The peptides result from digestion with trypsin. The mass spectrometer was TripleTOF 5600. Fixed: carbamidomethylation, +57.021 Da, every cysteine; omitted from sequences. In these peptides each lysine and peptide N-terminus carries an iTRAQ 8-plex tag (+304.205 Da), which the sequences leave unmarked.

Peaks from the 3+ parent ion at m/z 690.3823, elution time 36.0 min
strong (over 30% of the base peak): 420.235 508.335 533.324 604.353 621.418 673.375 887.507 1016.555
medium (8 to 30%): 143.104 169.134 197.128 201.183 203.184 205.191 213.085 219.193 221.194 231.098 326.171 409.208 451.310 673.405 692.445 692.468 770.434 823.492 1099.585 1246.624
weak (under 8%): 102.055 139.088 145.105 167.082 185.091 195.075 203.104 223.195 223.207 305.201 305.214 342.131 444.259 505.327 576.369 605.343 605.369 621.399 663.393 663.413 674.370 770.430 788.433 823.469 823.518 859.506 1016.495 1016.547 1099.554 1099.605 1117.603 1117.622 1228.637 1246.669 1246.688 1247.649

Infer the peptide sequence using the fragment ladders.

The precursor is at m/z 690.3823, its charge is 3+, and its neutral mass is 2068.125 Da.

y-ion series, C-terminus onward, starting at 19.018 (water plus a proton):
y1 451.310: +432.292 = K(+304.21)
y2 508.335: +57.025 = G
y3 621.418: +113.083 = L/I
y4 692.468: +71.050 = A
y5 823.492: +131.024 = M
Last y -> MH+ (whole peptide): 1245.64 = a gap of unknown composition

From a start of one proton (1.007), the b ions read from the N-terminal end:
b1 420.235: +419.228 = D with the terminal +304.21
b2 533.324: +113.089 = L/I
b3 604.353: +71.029 = A
b5 788.433: +184.080 = perhaps P + S (order unknown)
b6 887.507: +99.074 = V
b7 1016.555: +129.048 = E
b8 1117.603: +101.048 = T

Across the two ladders, b 1117.603 to the complement of y 823.492: 129.04 = E

Result: DLA{184.080}VETEMALGK, incomplete where a mass is shown. Leu and Ile weigh the same, so both are written L.

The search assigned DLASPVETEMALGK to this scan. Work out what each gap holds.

184.080 = SP (calculated 184.085)
Total: 2068.134 Da calculated, 2068.125 Da from the precursor.

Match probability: 99%
Identified fragments: 102.055 is immonium E; 169.134 is internal PV-CO; 185.091 is internal SP; 197.128 is internal PV; 213.085 is internal ET-H2O; 231.098 is internal ET; 326.171 is internal PVE; 420.235 is b1+; 451.310 is y1+; 505.327 is a2+; 508.335 is y2+; 533.324 is b2+; 576.369 is a3+; 604.353 is b3+; 621.418 is y3+; 673.375 is b4-H2O+; 692.468 is y4+; 770.434 is b5-H2O+; 788.433 is b5+; 823.492 is y5+; 859.506 is a6+; 887.507 is b6+; 1016.555 is b7+; 1099.585 is b8-H2O+; 1117.603 is b8+; 1228.637 is b9-H2O+; 1246.669 is b9+